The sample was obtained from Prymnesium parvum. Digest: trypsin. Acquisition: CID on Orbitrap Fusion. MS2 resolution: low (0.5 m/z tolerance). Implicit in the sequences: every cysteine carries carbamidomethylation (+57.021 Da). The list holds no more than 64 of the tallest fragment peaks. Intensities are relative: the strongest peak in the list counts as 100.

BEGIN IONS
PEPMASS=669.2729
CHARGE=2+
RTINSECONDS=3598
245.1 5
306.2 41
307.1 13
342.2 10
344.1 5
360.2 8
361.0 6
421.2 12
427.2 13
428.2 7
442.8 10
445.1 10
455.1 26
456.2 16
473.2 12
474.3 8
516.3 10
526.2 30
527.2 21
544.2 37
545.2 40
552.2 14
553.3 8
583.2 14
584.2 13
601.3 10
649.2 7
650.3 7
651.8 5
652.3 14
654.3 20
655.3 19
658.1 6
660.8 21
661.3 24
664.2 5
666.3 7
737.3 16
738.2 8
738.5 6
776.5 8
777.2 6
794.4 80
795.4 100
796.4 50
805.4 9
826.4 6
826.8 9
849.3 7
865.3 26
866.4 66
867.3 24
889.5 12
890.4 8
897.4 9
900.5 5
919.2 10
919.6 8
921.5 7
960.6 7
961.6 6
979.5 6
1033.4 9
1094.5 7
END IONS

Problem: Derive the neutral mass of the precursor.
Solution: Using (m/z − 1.00728) × 2, the mass is 1336.531 Da.

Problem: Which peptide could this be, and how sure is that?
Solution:
#1 EDDLAGANMDMR (near certain)

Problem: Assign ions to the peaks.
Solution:
- 245.1: b2
- 306.2: y2
- 360.2: b3
- 421.2: y3
- 455.1: b4-H2O
- 473.2: b4
- 516.3: a5
- 526.2: b5-H2O
- 544.2: b5
- 552.2: y4
- 583.2: b6-H2O
- 601.3: b6
- 649.2: y5-NH3
- 654.3: b7-H2O
- 666.3: y5
- 737.3: y6
- 738.2: y6+i
- 776.5: y7-H2O
- 794.4: y7
- 865.3: y8
- 960.6: y9-H2O

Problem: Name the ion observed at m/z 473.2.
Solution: At m/z 473.2 the ion is b4, which denotes the first 4 residues (EDDL), charge 1+.

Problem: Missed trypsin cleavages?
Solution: Zero.

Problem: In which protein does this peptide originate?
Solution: coproporphyrinogen oxidase (AB1Y20_003871, A0AB34J8I0), residues 62 to 73.

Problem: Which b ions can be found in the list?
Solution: b2, b3, b4, b5 and b6.